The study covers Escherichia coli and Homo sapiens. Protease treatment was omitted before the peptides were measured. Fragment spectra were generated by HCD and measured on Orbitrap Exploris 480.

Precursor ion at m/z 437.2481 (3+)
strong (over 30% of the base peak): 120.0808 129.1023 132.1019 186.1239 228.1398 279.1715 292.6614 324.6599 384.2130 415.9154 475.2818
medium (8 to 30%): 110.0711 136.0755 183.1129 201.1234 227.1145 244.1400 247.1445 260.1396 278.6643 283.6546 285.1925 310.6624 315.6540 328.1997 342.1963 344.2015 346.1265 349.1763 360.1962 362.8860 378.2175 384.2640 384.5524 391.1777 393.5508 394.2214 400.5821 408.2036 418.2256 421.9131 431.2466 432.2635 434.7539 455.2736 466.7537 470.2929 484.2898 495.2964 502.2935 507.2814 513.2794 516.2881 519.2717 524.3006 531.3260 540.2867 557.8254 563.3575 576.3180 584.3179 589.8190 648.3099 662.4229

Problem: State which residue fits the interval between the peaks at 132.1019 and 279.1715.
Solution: Measured gap 147.0696 versus residue mass 147.0684: a match to phenylalanine (F).

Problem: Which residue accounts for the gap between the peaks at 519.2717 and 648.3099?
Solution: Measured gap 129.0382 versus residue mass 129.0426: a match to glutamate (E).

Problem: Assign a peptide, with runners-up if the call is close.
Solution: SRM(ox)KEVGKVFL (high)

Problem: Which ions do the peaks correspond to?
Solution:
132.1019 → y1
279.1715 → y2
563.3575 → y5
662.4229 → y6
244.1400 → b2
391.1777 → b3
519.2717 → b4
260.1396 → b4^2+
648.3099 → b5
324.6599 → b5^2+
466.7537 → b8^2+
516.2881 → b9^2+
589.8190 → b10^2+
227.1145 → b2-17
455.2736 → b4-64
584.3179 → b5-64
315.6540 → b5-18^2+
507.2814 → b9-18^2+
415.9154 → p-64^3+
431.2466 → p-18^3+
285.1925 → int(VGK)
384.2640 → int(VGKV)
432.2635 → int(GKVF)
120.0808 → imm. F

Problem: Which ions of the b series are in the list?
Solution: b2, b3, b4, b5, b8, b9 and b10.

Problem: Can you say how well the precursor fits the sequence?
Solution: Calculation gives m/z 437.2481, hence an error of +0.1 ppm.

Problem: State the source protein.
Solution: Cytosolic purine 5'-nucleotidase (NT5C2, P49902, Homo sapiens), residues 237 to 247.